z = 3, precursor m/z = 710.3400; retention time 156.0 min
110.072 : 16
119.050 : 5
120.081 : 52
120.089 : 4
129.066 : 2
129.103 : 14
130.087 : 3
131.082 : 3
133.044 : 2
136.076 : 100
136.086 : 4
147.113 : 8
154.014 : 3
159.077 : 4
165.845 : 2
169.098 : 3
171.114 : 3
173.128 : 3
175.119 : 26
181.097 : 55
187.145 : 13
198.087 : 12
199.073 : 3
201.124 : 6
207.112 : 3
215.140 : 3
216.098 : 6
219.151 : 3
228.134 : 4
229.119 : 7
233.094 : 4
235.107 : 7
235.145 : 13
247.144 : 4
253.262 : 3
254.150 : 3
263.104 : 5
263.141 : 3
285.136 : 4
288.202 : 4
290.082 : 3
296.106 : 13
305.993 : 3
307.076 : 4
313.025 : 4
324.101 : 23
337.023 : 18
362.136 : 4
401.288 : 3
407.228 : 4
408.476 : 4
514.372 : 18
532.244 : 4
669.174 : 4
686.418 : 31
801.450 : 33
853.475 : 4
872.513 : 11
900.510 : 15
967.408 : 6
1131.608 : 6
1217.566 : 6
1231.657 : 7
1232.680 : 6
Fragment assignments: 120.081 immonium F, 133.044 immonium C(cam), 136.076 immonium Y, 175.119 y1, 201.124 int Q(+0.98)V-CO, 207.112 int SF-CO, 229.119 int Q(+0.98)V, 235.107 int SF, 288.202 y2, 290.082 int C(+57.02)E, 296.106 a2, 324.101 b2, 401.288 y3, 514.372 y4, 686.418 y6, 801.450 y7, 900.510 y8
Best match: YC(+57.02)ESFREQQ(+0.98)VDGDLLLR (0.45) / YC(+57.02)ESFREQ(+0.98)QVDGDLLLR (0.45) / YC(+57.02)ESFREQQVDGDLLLR at M+1 (0.05)
Precursor neutral mass: 2127.998 Da

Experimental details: The sample material stems from Homo sapiens. Experimental condition: strain: HEK293T; material: cells; method: Q Exactive, data-dependent MS/MS. The digestion used trypsin. Fragmentation method: HCD.